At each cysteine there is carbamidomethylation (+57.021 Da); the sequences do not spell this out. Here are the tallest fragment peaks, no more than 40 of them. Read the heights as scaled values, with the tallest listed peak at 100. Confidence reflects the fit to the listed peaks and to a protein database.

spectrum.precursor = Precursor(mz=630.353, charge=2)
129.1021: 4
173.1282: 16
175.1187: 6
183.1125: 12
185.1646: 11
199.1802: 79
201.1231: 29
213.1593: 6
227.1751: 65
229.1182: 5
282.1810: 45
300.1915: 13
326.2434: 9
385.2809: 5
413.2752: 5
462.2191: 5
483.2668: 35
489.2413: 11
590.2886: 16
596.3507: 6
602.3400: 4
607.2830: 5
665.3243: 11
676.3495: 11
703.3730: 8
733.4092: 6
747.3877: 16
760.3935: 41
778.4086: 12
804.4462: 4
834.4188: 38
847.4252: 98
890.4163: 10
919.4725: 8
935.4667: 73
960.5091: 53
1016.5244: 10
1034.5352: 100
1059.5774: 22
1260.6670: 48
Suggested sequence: VTVISGLTGQER
Match probability: 99%
Runners-up: n/a
PTMs: none
Monoisotopic mass: 1258.6881 Da
Bond coverage: 8 of 11
Stretches of unproven order: V1-T2, G9-E11
Fragment annotation:
- 847.4252: y8
- 960.5091: y9
- 282.1810: b3-H2O
- 760.3935: y7
- 201.1231: b2
- 1059.5774: y10
- 173.1282: a2
- 590.2886: y5
- 300.1915: b3
- 183.1125: b2-H2O
- 489.2413: y4
- 703.3730: y6
- 175.1187: y1
- 385.2809: a4
- 413.2752: b4

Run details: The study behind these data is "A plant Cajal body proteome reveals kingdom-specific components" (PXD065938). The sample was sourced from Nicotiana benthamiana. Sample conditions: material: leaf nuclear fractions and isolated Cajal bodies; extract: fluorescence-activated sorted nuclei and particles, crosslink reversed; method: label-free, Orbitrap Exploris 480, top20 HCD; pooled peak list. The proteins had been digested by trypsin. Where isotope peaks gave a fragment's charge, it was converted to its singly charged m/z.